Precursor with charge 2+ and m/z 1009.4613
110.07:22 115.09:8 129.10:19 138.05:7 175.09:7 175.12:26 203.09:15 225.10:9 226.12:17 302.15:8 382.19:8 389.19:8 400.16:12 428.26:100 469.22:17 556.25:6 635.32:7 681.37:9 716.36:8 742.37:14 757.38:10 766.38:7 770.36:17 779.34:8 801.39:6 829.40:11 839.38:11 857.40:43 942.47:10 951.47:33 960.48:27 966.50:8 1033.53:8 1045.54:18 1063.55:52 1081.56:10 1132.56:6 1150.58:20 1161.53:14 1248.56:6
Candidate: AMVSPFHSPPSTPSS[+79.9663]PGVR (very likely, 95%)
Modified residues: phosphorylation on S15
Formula: C85H133N24O29PS
Monoisotopic mass: 2016.9129 Da
Share of listed intensity explained: 71%
Ions assigned: 110.07 immonium H; 175.09 a_2; 175.12 y_1; 203.09 b_2; 225.10 int. HS; 302.15 b_3; 389.19 b_4; 428.26 y_4; 469.22 int. SPFH; 681.37 y_7-H3PO4; 742.37 a_7; 766.38 y_15-H3PO4 2+; 770.36 b_7; 779.34 y_7; 829.40 a_8; 839.38 b_8-H2O; 857.40 b_8; 960.48 parent-H3PO4 2+; 966.50 y_10-H3PO4; 1063.55 y_11-H3PO4; 1150.58 y_12-H3PO4; 1161.53 y_11; 1248.56 y_12

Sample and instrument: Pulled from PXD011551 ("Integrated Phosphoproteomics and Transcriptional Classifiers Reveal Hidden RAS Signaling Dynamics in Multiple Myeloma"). Species sampled: Homo sapiens. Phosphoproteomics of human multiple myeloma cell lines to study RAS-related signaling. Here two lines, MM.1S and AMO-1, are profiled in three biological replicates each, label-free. The sample: health: multiple myeloma; strain: AMO-1; extract: phosphopeptide enrichment (Fe3+-IMAC). Proteins were cut into peptides with trypsin. Run on Q Exactive Plus, fragmented with HCD.